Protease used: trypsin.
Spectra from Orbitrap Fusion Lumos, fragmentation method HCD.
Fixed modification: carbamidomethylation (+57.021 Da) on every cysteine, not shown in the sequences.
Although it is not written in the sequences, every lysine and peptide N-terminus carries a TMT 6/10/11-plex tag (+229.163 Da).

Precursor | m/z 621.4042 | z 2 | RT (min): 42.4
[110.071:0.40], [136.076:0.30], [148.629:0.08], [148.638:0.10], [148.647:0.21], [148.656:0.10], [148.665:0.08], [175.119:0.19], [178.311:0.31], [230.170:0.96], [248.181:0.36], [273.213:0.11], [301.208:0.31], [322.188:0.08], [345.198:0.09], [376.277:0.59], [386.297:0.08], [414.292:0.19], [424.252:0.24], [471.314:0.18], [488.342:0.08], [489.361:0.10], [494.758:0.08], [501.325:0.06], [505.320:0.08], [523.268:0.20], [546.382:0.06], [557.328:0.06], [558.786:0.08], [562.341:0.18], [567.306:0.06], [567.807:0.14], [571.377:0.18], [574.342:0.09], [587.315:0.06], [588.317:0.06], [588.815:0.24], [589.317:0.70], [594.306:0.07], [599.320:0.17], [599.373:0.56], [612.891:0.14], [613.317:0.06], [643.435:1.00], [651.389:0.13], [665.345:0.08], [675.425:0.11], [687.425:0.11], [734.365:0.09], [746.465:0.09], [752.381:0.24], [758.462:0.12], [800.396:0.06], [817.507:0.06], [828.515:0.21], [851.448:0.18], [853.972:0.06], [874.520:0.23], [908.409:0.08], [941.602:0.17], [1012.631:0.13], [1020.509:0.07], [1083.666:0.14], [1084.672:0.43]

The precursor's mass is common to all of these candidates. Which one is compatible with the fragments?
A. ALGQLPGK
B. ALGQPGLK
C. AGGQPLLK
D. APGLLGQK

ALGQPGLK, option B. b and y ions that find a matching peak: 8 for A, 10 for B, 4 for C and 3 for D.

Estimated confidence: 99%
Ion assignments: intact tag (230.170); a1 (273.213); b1 (301.208); y1 (376.277); a2 (386.297); b2 (414.292); b3 (471.314); y2 (489.361); y3 (546.382); a4 (571.377); b4 (599.373); parent-NH3^2 (612.891); y4 (643.435); y6 (828.515); y7 (941.602)
Likely co-fragmented peptide: TVSGIAPVADASSSQSR, 3+, precursor 621.33. Ions: y1 (175.119); b4 (574.342); b5 (687.425); b6 (758.462); y9 (908.409)